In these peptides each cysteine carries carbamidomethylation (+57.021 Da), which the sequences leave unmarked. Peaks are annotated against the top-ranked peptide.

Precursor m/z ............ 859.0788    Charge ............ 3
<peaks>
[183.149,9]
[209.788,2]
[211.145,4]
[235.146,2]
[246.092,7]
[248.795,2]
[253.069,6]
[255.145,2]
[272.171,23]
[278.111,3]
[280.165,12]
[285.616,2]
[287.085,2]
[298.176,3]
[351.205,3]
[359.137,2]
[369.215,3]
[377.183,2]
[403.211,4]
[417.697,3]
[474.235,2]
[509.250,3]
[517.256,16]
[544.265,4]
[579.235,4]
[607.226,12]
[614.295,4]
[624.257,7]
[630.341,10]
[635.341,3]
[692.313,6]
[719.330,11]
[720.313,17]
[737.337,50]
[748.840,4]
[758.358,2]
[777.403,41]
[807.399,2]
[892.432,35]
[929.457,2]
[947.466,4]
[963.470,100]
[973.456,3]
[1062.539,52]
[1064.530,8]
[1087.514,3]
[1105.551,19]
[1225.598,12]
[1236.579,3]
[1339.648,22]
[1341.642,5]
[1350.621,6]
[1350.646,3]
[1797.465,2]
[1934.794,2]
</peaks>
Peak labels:
- y2 +PR, 272.171
- y3 +M, 403.211
- y4 +N, 517.256
- y5 +L, 630.341
- y6 +F, 777.403
- y7 +D, 892.432
- y8 +A, 963.470
- y9 +V, 1062.539
- y10 +Y, 1225.598
- y11 +N, 1339.648
- b5, 624.257
- b6 +L, 737.337
- b7(2+) +P, 417.697
- b8 +I, 947.466
- b8(2+), 474.235
- b10 +SA, 1105.551
- b11 +M, 1236.579
- b12 +N, 1350.621
- b17(2+), 973.456
- y2-NH3, 255.145
- b5-NH3, 607.226
- b6-H2O, 719.330
- b6-NH3, 720.313
- b8-H2O, 929.457
- b9-NH3(2+), 509.250
- b10-H2O, 1087.514
- b10-H2O(2+), 544.265
- b13-NH3(2+), 748.840
- internal LP-CO, 183.149
- internal LP, 211.145
- internal MN, 246.092
- internal NY, 278.111
- internal PIS-H2O, 280.165
- internal PIS, 298.176
- internal DGW, 359.137
- internal PISA, 369.215
- internal NYV, 377.183
- internal PISAMN, 614.295
ID: QHDGWLPISAMNYVADFLNMPR (prob. 99%)
Mods: none
Precursor error: -0.1 ppm
Share of listed intensity explained: 90%
Bonds covered: 15 of 21
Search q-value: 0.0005

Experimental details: Sample from Nematostella vectensis. Cleavage enzyme: trypsin. MS instrument: Q Exactive. Multiply charged fragments may be listed at their singly charged m/z, since the data were charge-deconvoluted.